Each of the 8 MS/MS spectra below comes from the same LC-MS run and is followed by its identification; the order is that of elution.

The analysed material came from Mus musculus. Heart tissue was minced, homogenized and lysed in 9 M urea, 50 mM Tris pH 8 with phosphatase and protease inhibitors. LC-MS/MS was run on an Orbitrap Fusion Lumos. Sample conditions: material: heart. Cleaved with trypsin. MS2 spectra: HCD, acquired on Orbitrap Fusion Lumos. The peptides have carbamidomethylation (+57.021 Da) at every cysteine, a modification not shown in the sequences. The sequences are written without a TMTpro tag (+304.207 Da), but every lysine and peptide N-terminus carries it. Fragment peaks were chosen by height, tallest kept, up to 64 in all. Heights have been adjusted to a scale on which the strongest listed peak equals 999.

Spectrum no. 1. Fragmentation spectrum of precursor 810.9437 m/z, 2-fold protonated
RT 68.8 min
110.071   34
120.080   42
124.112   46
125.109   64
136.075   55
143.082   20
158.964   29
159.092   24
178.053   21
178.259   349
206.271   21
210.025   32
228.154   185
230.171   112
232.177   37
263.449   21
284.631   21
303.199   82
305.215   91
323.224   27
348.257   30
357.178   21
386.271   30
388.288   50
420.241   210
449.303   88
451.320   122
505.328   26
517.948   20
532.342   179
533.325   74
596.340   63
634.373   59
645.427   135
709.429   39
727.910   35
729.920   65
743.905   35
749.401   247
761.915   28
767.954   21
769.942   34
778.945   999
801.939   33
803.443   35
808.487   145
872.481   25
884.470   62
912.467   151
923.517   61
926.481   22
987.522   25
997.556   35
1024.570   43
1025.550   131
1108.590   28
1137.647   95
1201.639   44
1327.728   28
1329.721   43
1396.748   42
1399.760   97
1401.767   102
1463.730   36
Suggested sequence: DITYEPM(ox)K
Match confidence: 0.90
Monoisotopic mass: 1619.8726 Da; Mass error: +0.2 ppm; Taxon: Mus musculus
Identified fragments:
110.071   34 [unknown]
120.080   42 [unknown]
124.112   46 [unknown]
125.109   64 [unknown]
136.075   55 [imm. Y]
143.082   20 [unknown]
158.964   29 [unknown]
159.092   24 [unknown]
178.053   21 [unknown]
178.259   349 [unknown]
206.271   21 [unknown]
210.025   32 [unknown]
228.154   185 [unknown]
230.171   112 [unknown]
232.177   37 [unknown]
263.449   21 [unknown]
284.631   21 [unknown]
303.199   82 [unknown]
305.215   91 [intact tag]
323.224   27 [unknown]
348.257   30 [unknown]
357.178   21 [unknown]
386.271   30 [unknown]
388.288   50 [unknown]
420.241   210 [b1]
449.303   88 [unknown]
451.320   122 [y1]
505.328   26 [a2]
517.948   20 [unknown]
532.342   179 [unknown]
533.325   74 [b2]
596.340   63 [unknown]
634.373   59 [b3]
645.427   135 [unknown]
709.429   39 [unknown]
727.910   35 [unknown]
729.920   65 [unknown]
743.905   35 [unknown]
749.401   247 [unknown]
761.915   28 [unknown]
767.954   21 [unknown]
769.942   34 [unknown]
778.945   999 [p-CH4SO 2+]
801.939   33 [p-H2O 2+]
803.443   35 [unknown]
808.487   145 [unknown]
872.481   25 [unknown]
884.470   62 [unknown]
912.467   151 [unknown]
923.517   61 [y5-CH4SO]
926.481   22 [b5]
987.522   25 [y5]
997.556   35 [unknown]
1024.570   43 [y6-CH4SO]
1025.550   131 [unknown]
1108.590   28 [unknown]
1137.647   95 [y7-CH4SO]
1201.639   44 [y7]
1327.728   28 [unknown]
1329.721   43 [unknown]
1396.748   42 [unknown]
1399.760   97 [unknown]
1401.767   102 [unknown]
1463.730   36 [unknown]

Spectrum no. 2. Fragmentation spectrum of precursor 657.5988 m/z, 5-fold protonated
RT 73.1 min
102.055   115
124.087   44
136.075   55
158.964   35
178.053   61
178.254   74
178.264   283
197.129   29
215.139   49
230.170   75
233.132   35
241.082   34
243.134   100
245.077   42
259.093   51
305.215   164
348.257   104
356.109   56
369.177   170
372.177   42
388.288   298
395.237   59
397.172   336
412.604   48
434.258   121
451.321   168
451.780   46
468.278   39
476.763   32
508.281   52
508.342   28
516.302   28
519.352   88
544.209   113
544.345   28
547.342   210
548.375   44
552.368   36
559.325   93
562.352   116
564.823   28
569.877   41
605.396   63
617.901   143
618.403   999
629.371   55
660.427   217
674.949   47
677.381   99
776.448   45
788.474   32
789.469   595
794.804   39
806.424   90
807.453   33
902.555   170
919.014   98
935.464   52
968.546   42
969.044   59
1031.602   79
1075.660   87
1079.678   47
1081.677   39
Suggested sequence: EILELEEDEKVIPTKGPK
Match confidence: 0.99
Monoisotopic mass: 3282.9433 Da; Mass error: +4.4 ppm; Taxon: Mus musculus
Identified fragments:
102.055   115 [imm. E]
124.087   44 [unknown]
136.075   55 [unknown]
158.964   35 [unknown]
178.053   61 [unknown]
178.254   74 [unknown]
178.264   283 [unknown]
197.129   29 [unknown]
215.139   49 [internal LE-CO]
230.170   75 [unknown]
233.132   35 [unknown]
241.082   34 [internal EE-H2O]
243.134   100 [internal LE]
245.077   42 [internal ED]
259.093   51 [internal EE]
305.215   164 [intact tag]
348.257   104 [unknown]
356.109   56 [unknown]
369.177   170 [unknown]
372.177   42 [internal ELE]
388.288   298 [unknown]
395.237   59 [unknown]
397.172   336 [unknown]
412.604   48 [y6 3+]
434.258   121 [b1]
451.321   168 [y1]
451.780   46 [unknown]
468.278   39 [unknown]
476.763   32 [unknown]
508.281   52 [unknown]
508.342   28 [unknown]
516.302   28 [unknown]
519.352   88 [y4 2+]
544.209   113 [unknown]
544.345   28 [internal EK-H2O]
547.342   210 [b2]
548.375   44 [y2]
552.368   36 [unknown]
559.325   93 [unknown]
562.352   116 [internal EK]
564.823   28 [unknown]
569.877   41 [y5 2+]
605.396   63 [y3]
617.901   143 [unknown]
618.403   999 [y6 2+]
629.371   55 [unknown]
660.427   217 [b3]
674.949   47 [y7 2+]
677.381   99 [internal DEK]
776.448   45 [internal DEKV]
788.474   32 [unknown]
789.469   595 [b4]
794.804   39 [y13 3+]
806.424   90 [internal EDEK]
807.453   33 [unknown]
902.555   170 [b5]
919.014   98 [b10 2+]
935.464   52 [unknown]
968.546   42 [b11 2+]
969.044   59 [b11 2+ isotope]
1031.602   79 [b6]
1075.660   87 [unknown]
1079.678   47 [unknown]
1081.677   39 [unknown]

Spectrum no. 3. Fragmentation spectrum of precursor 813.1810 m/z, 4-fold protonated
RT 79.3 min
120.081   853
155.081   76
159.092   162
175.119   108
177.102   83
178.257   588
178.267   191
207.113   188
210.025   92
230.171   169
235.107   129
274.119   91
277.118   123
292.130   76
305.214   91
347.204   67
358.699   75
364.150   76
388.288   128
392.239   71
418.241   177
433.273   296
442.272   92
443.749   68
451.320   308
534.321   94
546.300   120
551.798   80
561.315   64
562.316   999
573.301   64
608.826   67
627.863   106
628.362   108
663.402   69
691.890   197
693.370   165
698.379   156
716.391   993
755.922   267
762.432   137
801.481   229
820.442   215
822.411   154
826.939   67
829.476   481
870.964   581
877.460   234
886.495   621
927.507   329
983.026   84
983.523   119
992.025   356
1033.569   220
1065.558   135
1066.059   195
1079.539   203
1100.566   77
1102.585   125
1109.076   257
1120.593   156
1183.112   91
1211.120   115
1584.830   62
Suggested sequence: QEPGLGFSFELTEQQKEFQATAR
Match confidence: 0.99
Monoisotopic mass: 3248.6963 Da; Mass error: -0.4 ppm; Taxon: Mus musculus
Identified fragments:
120.081   853 [imm. F]
155.081   76 [internal PG]
159.092   162 [unknown]
175.119   108 [y1]
177.102   83 [unknown]
178.257   588 [unknown]
178.267   191 [unknown]
207.113   188 [internal FS-CO]
210.025   92 [unknown]
230.171   169 [unknown]
235.107   129 [internal FS]
274.119   91 [internal GFS-H2O]
277.118   123 [internal FE]
292.130   76 [internal GFS]
305.214   91 [intact tag]
347.204   67 [y3]
358.699   75 [unknown]
364.150   76 [internal SFE]
388.288   128 [unknown]
392.239   71 [unknown]
418.241   177 [y4]
433.273   296 [b1]
442.272   92 [unknown]
443.749   68 [unknown]
451.320   308 [unknown]
534.321   94 [a2]
546.300   120 [y5]
551.798   80 [unknown]
561.315   64 [unknown]
562.316   999 [b2]
573.301   64 [unknown]
608.826   67 [unknown]
627.863   106 [y8 2+]
628.362   108 [y8 2+ isotope]
663.402   69 [unknown]
691.890   197 [y9 2+]
693.370   165 [y6]
698.379   156 [b4-H2O]
716.391   993 [b4]
755.922   267 [y10 2+]
762.432   137 [unknown]
801.481   229 [a5]
820.442   215 [y11 2+]
822.411   154 [y7]
826.939   67 [unknown]
829.476   481 [b5]
870.964   581 [y12 2+]
877.460   234 [unknown]
886.495   621 [b6]
927.507   329 [y13 2+]
983.026   84 [y14-H2O 2+]
983.523   119 [y14-NH3 2+]
992.025   356 [y14 2+]
1033.569   220 [b7]
1065.558   135 [y15 2+]
1066.059   195 [y15 2+ isotope]
1079.539   203 [unknown]
1100.566   77 [y16-NH3 2+]
1102.585   125 [b8-H2O]
1109.076   257 [y16 2+]
1120.593   156 [b8]
1183.112   91 [unknown]
1211.120   115 [y18 2+]
1584.830   62 [unknown]

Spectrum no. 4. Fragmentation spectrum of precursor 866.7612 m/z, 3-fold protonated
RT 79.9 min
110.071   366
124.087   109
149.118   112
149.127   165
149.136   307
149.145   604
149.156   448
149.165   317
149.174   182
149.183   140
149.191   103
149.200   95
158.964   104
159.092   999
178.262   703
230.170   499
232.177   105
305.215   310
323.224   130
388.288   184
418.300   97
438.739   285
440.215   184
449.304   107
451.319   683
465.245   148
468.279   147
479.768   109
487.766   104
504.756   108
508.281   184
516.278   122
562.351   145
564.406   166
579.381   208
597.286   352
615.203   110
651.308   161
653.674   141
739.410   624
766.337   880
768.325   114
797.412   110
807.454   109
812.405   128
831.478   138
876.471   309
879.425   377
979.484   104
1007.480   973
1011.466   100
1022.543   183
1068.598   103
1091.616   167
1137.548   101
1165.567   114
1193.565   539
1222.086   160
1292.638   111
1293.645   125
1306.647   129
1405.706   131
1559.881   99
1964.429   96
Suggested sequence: CGEDLQWLVGEMHCQK
Match confidence: 0.99
Monoisotopic mass: 2597.2686 Da; Mass error: -2.6 ppm; Taxon: Mus musculus
Identified fragments:
110.071   366 [imm. H]
124.087   109 [unknown]
149.118   112 [unknown]
149.127   165 [unknown]
149.136   307 [unknown]
149.145   604 [unknown]
149.156   448 [unknown]
149.165   317 [unknown]
149.174   182 [unknown]
149.183   140 [unknown]
149.191   103 [unknown]
149.200   95 [unknown]
158.964   104 [unknown]
159.092   999 [imm. W]
178.262   703 [unknown]
230.170   499 [unknown]
232.177   105 [unknown]
305.215   310 [intact tag]
323.224   130 [unknown]
388.288   184 [unknown]
418.300   97 [unknown]
438.739   285 [y4 2+]
440.215   184 [unknown]
449.304   107 [unknown]
451.319   683 [y1]
465.245   148 [b1]
468.279   147 [unknown]
479.768   109 [unknown]
487.766   104 [unknown]
504.756   108 [unknown]
508.281   184 [unknown]
516.278   122 [unknown]
562.351   145 [y2-NH3]
564.406   166 [unknown]
579.381   208 [y2]
597.286   352 [y7 2+]
615.203   110 [unknown]
651.308   161 [b3]
653.674   141 [unknown]
739.410   624 [y3]
766.337   880 [b4]
768.325   114 [unknown]
797.412   110 [unknown]
807.454   109 [unknown]
812.405   128 [unknown]
831.478   138 [unknown]
876.471   309 [y4]
879.425   377 [b5]
979.484   104 [a6]
1007.480   973 [b6]
1011.466   100 [unknown]
1022.543   183 [unknown]
1068.598   103 [unknown]
1091.616   167 [unknown]
1137.548   101 [unknown]
1165.567   114 [a7]
1193.565   539 [b7]
1222.086   160 [unknown]
1292.638   111 [y8]
1293.645   125 [y8 isotope]
1306.647   129 [b8]
1405.706   131 [b9]
1559.881   99 [unknown]
1964.429   96 [unknown]

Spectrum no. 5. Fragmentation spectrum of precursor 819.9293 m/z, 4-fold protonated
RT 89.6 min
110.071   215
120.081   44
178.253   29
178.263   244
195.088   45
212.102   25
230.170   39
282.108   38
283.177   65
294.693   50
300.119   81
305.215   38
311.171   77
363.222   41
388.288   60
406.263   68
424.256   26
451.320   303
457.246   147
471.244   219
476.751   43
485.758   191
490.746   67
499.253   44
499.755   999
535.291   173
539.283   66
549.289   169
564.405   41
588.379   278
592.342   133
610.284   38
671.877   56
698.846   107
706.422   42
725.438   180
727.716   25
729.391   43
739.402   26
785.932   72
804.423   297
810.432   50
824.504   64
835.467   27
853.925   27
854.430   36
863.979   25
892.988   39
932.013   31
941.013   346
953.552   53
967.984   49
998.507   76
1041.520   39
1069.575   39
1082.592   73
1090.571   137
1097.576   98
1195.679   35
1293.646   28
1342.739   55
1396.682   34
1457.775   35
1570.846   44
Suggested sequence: TWPDHGVPSDPGGVLDFLEEVHHK
Match confidence: 0.99
Monoisotopic mass: 3275.6861 Da; Mass error: +0.6 ppm; Taxon: Mus musculus
Identified fragments:
110.071   215 [imm. H]
120.081   44 [imm. F]
178.253   29 [unknown]
178.263   244 [unknown]
195.088   45 [internal HG]
212.102   25 [internal PGG]
230.170   39 [unknown]
282.108   38 [internal PSD-H2O]
283.177   65 [unknown]
294.693   50 [y2 2+]
300.119   81 [internal PSD]
305.215   38 [intact tag]
311.171   77 [internal PGGV]
363.222   41 [y3 2+]
388.288   60 [unknown]
406.263   68 [b1]
424.256   26 [internal PGGVL]
451.320   303 [y1]
457.246   147 [unknown]
471.244   219 [b5 2+]
476.751   43 [unknown]
485.758   191 [unknown]
490.746   67 [b6-H2O 2+]
499.253   44 [unknown]
499.755   999 [b6 2+]
535.291   173 [unknown]
539.283   66 [internal PGGVLD]
549.289   169 [b7 2+]
564.405   41 [unknown]
588.379   278 [y2]
592.342   133 [b2]
610.284   38 [unknown]
671.877   56 [y8 2+]
698.846   107 [b10 2+]
706.422   42 [unknown]
725.438   180 [y3]
727.716   25 [unknown]
729.391   43 [y9 2+]
739.402   26 [unknown]
785.932   72 [y10 2+]
804.423   297 [b4]
810.432   50 [unknown]
824.504   64 [y4]
835.467   27 [y11 2+]
853.925   27 [b14 2+]
854.430   36 [b14 2+ isotope]
863.979   25 [y12 2+]
892.988   39 [unknown]
932.013   31 [y14-H2O 2+]
941.013   346 [y14 2+]
953.552   53 [y5]
967.984   49 [b16 2+]
998.507   76 [b6]
1041.520   39 [b17 2+]
1069.575   39 [a7]
1082.592   73 [y6]
1090.571   137 [y17 2+]
1097.576   98 [b7]
1195.679   35 [y7]
1293.646   28 [unknown]
1342.739   55 [y8]
1396.682   34 [b10]
1457.775   35 [y9]
1570.846   44 [y10]

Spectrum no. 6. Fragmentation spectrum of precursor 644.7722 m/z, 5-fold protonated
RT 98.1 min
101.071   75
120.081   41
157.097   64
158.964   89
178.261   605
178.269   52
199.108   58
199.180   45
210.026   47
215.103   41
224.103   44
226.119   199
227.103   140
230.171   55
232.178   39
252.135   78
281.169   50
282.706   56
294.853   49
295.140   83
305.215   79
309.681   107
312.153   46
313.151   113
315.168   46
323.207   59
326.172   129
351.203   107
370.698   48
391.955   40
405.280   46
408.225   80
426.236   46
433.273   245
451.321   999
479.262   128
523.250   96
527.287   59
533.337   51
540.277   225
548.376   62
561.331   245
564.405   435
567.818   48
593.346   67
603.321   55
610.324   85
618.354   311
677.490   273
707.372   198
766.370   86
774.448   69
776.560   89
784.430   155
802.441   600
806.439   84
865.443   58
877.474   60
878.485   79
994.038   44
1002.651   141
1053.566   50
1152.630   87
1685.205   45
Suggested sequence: QQGPSPPGVQLDVAPQSLNPEVLLK
Match confidence: 0.90
Monoisotopic mass: 3218.8160 Da; Mass error: +2.7 ppm; Taxon: Mus musculus
Identified fragments:
101.071   75 [imm. Q]
120.081   41 [unknown]
157.097   64 [internal GV]
158.964   89 [unknown]
178.261   605 [unknown]
178.269   52 [unknown]
199.108   58 [internal PE-CO]
199.180   45 [unknown]
210.026   47 [unknown]
215.103   41 [internal DV]
224.103   44 [unknown]
226.119   199 [internal PQ]
227.103   140 [internal PE]
230.171   55 [unknown]
232.178   39 [unknown]
252.135   78 [internal PPG]
281.169   50 [unknown]
282.706   56 [y2 2+]
294.853   49 [unknown]
295.140   83 [internal PQS-H2O]
305.215   79 [intact tag]
309.681   107 [unknown]
312.153   46 [unknown]
313.151   113 [internal PQS]
315.168   46 [internal SLN]
323.207   59 [unknown]
326.172   129 [internal PEV]
351.203   107 [internal PPGV]
370.698   48 [unknown]
391.955   40 [unknown]
405.280   46 [a1]
408.225   80 [unknown]
426.236   46 [internal PQSL]
433.273   245 [b1]
451.321   999 [y1]
479.262   128 [internal PPGVQ]
523.250   96 [unknown]
527.287   59 [unknown]
533.337   51 [a2]
540.277   225 [internal PQSLN]
548.376   62 [unknown]
561.331   245 [b2]
564.405   435 [y2]
567.818   48 [unknown]
593.346   67 [unknown]
603.321   55 [unknown]
610.324   85 [internal PGVQLD]
618.354   311 [b3]
677.490   273 [y3]
707.372   198 [unknown]
766.370   86 [unknown]
774.448   69 [a5]
776.560   89 [y4]
784.430   155 [b5-H2O]
802.441   600 [b5]
806.439   84 [unknown]
865.443   58 [unknown]
877.474   60 [unknown]
878.485   79 [unknown]
994.038   44 [unknown]
1002.651   141 [y6]
1053.566   50 [b8]
1152.630   87 [b9]
1685.205   45 [unknown]

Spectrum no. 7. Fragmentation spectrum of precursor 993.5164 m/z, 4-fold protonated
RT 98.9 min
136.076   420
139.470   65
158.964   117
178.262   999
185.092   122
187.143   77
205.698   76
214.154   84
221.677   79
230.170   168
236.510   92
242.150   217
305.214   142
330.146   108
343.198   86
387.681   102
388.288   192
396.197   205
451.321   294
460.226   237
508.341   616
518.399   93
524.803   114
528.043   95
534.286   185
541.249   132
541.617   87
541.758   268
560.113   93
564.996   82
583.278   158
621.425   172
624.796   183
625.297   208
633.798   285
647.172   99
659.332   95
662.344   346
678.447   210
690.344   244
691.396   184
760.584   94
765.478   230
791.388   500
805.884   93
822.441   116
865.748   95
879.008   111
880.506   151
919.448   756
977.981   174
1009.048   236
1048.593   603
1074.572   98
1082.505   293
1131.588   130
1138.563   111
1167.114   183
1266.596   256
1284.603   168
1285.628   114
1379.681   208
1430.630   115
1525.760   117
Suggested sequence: DNQEQYTTIQIANMMEEKFPADSGLGK
Match confidence: 0.99
Monoisotopic mass: 3970.0274 Da; Mass error: +2.3 ppm
Identified fragments:
136.076   420 [imm. Y]
139.470   65 [unknown]
158.964   117 [unknown]
178.262   999 [unknown]
185.092   122 [unknown]
187.143   77 [unknown]
205.698   76 [unknown]
214.154   84 [internal IQ-CO]
221.677   79 [unknown]
230.170   168 [unknown]
236.510   92 [unknown]
242.150   217 [internal IQ]
305.214   142 [intact tag]
330.146   108 [unknown]
343.198   86 [internal TIQ]
387.681   102 [unknown]
388.288   192 [unknown]
396.197   205 [unknown]
451.321   294 [y1]
460.226   237 [unknown]
508.341   616 [y2]
518.399   93 [unknown]
524.803   114 [y8 2+]
528.043   95 [unknown]
534.286   185 [b2]
541.249   132 [unknown]
541.617   87 [unknown]
541.758   268 [unknown]
560.113   93 [unknown]
564.996   82 [unknown]
583.278   158 [unknown]
621.425   172 [y3]
624.796   183 [unknown]
625.297   208 [unknown]
633.798   285 [unknown]
647.172   99 [unknown]
659.332   95 [unknown]
662.344   346 [b3]
678.447   210 [y4]
690.344   244 [unknown]
691.396   184 [internal EEK]
760.584   94 [unknown]
765.478   230 [y5]
791.388   500 [b4]
805.884   93 [unknown]
822.441   116 [internal MEEK]
865.748   95 [unknown]
879.008   111 [y11 2+]
880.506   151 [y6]
919.448   756 [b5]
977.981   174 [unknown]
1009.048   236 [y13 2+]
1048.593   603 [y8]
1074.572   98 [y14 2+]
1082.505   293 [b6]
1131.588   130 [y15 2+]
1138.563   111 [unknown]
1167.114   183 [y16 2+]
1266.596   256 [b8-H2O]
1284.603   168 [b8]
1285.628   114 [unknown]
1379.681   208 [b9-H2O]
1430.630   115 [unknown]
1525.760   117 [b10]

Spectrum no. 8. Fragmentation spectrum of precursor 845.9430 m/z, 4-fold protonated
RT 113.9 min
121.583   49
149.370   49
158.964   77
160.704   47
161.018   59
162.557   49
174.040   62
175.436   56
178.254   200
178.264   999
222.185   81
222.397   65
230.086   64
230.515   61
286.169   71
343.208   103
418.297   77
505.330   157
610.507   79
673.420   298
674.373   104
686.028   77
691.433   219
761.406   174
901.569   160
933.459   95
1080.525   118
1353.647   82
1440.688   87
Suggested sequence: LSVSPLPTLTEDDELLCLFGDSPPHPAR
Match confidence: 0.90
Monoisotopic mass: 3379.7294 Da; Mass error: +4.0 ppm
Identified fragments:
121.583   49 [unknown]
149.370   49 [unknown]
158.964   77 [unknown]
160.704   47 [unknown]
161.018   59 [unknown]
162.557   49 [unknown]
174.040   62 [unknown]
175.436   56 [unknown]
178.254   200 [unknown]
178.264   999 [unknown]
222.185   81 [unknown]
222.397   65 [unknown]
230.086   64 [unknown]
230.515   61 [unknown]
286.169   71 [unknown]
343.208   103 [y3]
418.297   77 [b1]
505.330   157 [b2]
610.507   79 [unknown]
673.420   298 [b4-H2O]
674.373   104 [y6]
686.028   77 [unknown]
691.433   219 [b4]
761.406   174 [y7]
901.569   160 [b6]
933.459   95 [y9]
1080.525   118 [y10]
1353.647   82 [y12]
1440.688   87 [unknown]